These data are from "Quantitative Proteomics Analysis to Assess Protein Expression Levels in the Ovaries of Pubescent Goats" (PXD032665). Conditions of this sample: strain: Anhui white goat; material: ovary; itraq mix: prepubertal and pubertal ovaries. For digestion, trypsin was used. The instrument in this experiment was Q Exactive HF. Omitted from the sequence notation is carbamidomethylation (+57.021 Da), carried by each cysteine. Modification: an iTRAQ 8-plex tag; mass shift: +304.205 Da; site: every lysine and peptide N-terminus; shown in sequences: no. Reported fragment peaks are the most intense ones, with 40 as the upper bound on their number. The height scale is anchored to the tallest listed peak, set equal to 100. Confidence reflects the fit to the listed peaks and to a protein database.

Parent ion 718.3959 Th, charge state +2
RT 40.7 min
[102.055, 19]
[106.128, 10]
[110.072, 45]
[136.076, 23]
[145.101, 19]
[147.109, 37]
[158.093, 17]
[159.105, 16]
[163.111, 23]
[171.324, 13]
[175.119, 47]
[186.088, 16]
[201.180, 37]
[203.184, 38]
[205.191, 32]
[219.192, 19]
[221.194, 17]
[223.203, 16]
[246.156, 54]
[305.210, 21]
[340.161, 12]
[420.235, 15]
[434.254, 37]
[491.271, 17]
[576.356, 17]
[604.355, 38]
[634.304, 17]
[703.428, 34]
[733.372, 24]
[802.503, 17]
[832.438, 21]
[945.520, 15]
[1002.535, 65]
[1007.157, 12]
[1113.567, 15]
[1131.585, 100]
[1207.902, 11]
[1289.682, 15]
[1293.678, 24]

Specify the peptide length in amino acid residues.
10 residues long.

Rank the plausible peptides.
EGLVVQMEAR [near certain]

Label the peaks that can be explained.
1002.535 = y9, 246.156 = y2, 175.119 = y1, 604.355 = b3, 434.254 = b1, 703.428 = b4, 733.372 = y6, 305.210 = cleaved tag, 832.438 = y7, 102.055 = imm(E), 491.271 = b2, 158.093 = y1-NH3, 576.356 = a3, 634.304 = y5, 802.503 = b5, 945.520 = y8

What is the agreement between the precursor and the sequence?
The theoretical value, m/z 718.3977, yields a relative error of -2.4 ppm.

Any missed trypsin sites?
No, none.

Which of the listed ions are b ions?
b1, b2, b3, b4 and b5.